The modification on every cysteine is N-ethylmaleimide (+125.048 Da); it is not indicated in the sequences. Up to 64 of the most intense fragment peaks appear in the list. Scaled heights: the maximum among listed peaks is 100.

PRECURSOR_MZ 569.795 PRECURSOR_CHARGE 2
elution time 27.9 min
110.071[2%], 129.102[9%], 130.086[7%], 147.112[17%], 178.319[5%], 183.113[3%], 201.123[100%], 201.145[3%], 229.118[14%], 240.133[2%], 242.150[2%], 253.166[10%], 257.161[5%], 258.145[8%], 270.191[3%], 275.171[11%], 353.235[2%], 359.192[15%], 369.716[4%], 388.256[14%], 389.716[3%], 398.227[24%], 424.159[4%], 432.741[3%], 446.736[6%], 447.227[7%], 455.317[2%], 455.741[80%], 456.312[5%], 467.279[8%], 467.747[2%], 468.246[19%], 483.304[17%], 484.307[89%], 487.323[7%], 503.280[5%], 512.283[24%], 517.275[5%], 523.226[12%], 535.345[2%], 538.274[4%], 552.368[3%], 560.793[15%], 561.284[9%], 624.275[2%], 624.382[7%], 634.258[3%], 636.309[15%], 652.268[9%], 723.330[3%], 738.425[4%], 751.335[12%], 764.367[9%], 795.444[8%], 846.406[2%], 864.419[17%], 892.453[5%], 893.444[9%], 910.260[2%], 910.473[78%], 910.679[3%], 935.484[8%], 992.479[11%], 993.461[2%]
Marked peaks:
110.07	imm(H)
129.10	y1-18
130.09	y1-17
147.11	y1
201.12	a2
229.12	b2
242.15	internal-IQ
257.16	y2-18
258.15	y2-17
275.17	y2
369.72	y6^2+
388.26	y3
389.72	y7-17^2+
398.23	y7^2+
424.16	internal-N(deam)GNH
447.23	y8-17^2+
455.74	y8^2+
487.32	y4
512.28	y9^2+
560.79	prec-18^2+
561.28	prec-17^2+
624.28	a6
624.38	y5
634.26	b6-18
652.27	b6
738.43	y6
751.34	b7
795.44	y7
846.41	b8-18
864.42	b8
893.44	y8-17
910.47	y8
992.48	b9
Top hit: DLN(deam)GNHVIQK [99%]
Molecular formula: C48H79N15O17
Share of listed intensity explained: 66%
Bond coverage: 9 of 9
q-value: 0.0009
Precursor neutral mass: 1137.575 Da
Stretches of unproven order: none

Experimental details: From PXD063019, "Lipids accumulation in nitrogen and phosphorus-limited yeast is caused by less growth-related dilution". The study covers Yarrowia lipolytica and Rhodotorula toruloides. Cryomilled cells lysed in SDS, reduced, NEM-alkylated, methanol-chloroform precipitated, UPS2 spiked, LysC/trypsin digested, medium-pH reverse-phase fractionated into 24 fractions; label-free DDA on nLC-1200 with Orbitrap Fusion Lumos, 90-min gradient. Experimental condition: strain: IFO0880; material: cells; method: label-free data-dependent acquisition, Orbitrap Fusion Lumos. Enzyme: trypsin. Fragmentation was done with HCD.